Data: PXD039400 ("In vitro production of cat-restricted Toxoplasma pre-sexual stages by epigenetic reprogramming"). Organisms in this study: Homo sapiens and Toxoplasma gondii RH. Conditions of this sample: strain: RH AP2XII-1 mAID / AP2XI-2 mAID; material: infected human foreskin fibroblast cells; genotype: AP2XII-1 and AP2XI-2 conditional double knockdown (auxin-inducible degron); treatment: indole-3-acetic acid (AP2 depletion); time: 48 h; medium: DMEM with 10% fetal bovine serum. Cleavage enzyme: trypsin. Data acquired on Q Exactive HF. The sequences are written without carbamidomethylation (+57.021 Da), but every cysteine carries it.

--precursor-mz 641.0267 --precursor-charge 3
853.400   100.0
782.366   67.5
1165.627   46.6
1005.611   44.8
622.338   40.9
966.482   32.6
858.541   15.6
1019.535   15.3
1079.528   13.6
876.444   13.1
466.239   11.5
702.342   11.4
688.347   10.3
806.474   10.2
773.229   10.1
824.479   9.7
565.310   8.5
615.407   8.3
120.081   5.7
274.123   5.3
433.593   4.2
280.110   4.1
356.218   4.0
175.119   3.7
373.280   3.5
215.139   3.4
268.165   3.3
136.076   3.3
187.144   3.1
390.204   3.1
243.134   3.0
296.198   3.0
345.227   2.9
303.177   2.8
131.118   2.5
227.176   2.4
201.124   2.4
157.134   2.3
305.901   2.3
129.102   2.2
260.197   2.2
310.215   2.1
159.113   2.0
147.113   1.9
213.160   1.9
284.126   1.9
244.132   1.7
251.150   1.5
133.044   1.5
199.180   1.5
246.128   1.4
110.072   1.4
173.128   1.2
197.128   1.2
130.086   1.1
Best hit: LATLVGSLSLLACGVYGAR - probable
Modified residues: only the fixed ones; Formula: C85H145N23O25S; Calculated monoisotopic mass: 1920.0503 Da; Precursor mass error: +4.2 ppm; Order not shown by the fragments: L1-L10, G17-A18
Peak assignments: 133.044 -> imm. C(cam) | 136.076 -> imm. Y | 157.134 -> a2 | 173.128 -> SL-CO internal | 175.119 -> y1 | 187.144 -> TL-CO internal | 197.128 -> TL-H2O internal | 199.180 -> LL-CO internal | 201.124 -> SL internal | 213.160 -> LV internal | 215.139 -> TL internal | 227.176 -> LL internal | 268.165 -> b3-H2O | 303.177 -> y3 | 466.239 -> y4 | 565.310 -> y5 | 622.338 -> y6 | 782.366 -> y7 | 824.479 -> b9-H2O | 853.400 -> y8 | 966.482 -> y9